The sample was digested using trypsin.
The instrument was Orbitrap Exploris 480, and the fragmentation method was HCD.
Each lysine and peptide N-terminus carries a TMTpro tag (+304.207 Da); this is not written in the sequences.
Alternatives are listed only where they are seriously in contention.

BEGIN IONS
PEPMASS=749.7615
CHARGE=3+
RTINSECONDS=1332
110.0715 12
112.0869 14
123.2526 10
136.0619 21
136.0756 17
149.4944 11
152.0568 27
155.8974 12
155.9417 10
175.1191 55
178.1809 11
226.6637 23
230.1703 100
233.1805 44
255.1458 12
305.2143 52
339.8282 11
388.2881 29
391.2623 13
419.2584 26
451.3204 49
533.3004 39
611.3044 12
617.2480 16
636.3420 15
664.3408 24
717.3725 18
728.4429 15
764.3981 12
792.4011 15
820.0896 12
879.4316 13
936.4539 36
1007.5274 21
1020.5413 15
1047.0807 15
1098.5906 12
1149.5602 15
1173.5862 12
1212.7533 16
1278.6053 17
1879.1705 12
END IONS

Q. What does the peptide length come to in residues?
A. 12 amino acid residues.

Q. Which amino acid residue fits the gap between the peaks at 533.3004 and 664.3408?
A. For a gap of 131.0404, the match is methionine (M), with residue mass 131.0405.

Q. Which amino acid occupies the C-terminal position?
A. Lysine, written K.

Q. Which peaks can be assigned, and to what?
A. tag ion (305.2143) | a1 (391.2623) | b1 (419.2584) | y1 (451.3204) | b2 (533.3004) | a3 (636.3420) | b3 (664.3408) | y8 2+ (728.4429) | b4 (792.4011) | b5 (879.4316) | b6 (936.4539) | b8 (1149.5602) | y5 (1212.7533)

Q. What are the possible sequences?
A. NNMQSGVNNTKK
How sure: secure, 99%
Alternatives: n/a

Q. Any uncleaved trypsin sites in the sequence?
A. Yes: after K11 (1 in all).